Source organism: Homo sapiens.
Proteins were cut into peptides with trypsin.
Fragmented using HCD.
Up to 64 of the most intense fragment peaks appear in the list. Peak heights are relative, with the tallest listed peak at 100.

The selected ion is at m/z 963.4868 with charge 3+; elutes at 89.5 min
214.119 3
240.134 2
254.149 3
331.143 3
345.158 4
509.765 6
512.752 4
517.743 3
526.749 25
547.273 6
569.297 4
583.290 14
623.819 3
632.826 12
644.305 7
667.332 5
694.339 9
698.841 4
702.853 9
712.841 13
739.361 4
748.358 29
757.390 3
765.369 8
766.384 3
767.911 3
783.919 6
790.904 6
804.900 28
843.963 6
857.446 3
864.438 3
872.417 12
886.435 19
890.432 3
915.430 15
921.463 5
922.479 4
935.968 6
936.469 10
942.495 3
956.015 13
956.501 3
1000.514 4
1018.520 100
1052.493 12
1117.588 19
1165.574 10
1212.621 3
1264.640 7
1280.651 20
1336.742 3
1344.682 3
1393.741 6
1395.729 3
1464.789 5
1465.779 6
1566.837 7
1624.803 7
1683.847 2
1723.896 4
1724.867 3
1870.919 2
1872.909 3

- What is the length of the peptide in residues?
  The peptide has 26 residues.

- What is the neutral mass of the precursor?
  2887.439 Da, the result of (m/z minus 1.00728) times 3.

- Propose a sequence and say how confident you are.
  ETDAGRWVHIVC[Carbamidomethyl]ALYVPGVAFGDIDK (0.99)

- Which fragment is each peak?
  254.149 [int. VPG], 331.143 [int. VC[Carbamidomethyl]A], 345.158 [int. C[Carbamidomethyl]AL], 509.765 [y10++], 517.743 [b9-H2O++], 526.749 [b9++], 547.273 [y5+], 583.290 [b10++], 623.819 [b11-H2O++], 632.826 [b11++], 694.339 [y6+], 712.841 [b12++], 739.361 [b13-H2O++], 748.358 [b13++], 804.900 [b14++], 864.438 [y8+], 886.435 [b15++], 915.430 [b8+], 921.463 [y9+], 935.968 [b16++], 936.469 [b16++ iso1], 1000.514 [y10-H2O+], 1018.520 [y10+], 1052.493 [b9+], 1117.588 [y11+], 1165.574 [b10+], 1264.640 [b11+], 1280.651 [y12+], 1393.741 [y13+], 1624.803 [y15+], 1870.919 [b16+]

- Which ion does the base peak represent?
  m/z 1018.520 is y10+: the last 10 residues (PGVAFGDIDK), charge 1+.

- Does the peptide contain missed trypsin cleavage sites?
  The enzyme failed to cut after R6, giving a count of 1.

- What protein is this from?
  PHD finger protein 14 (PHF14, O94880), residues 397 to 422.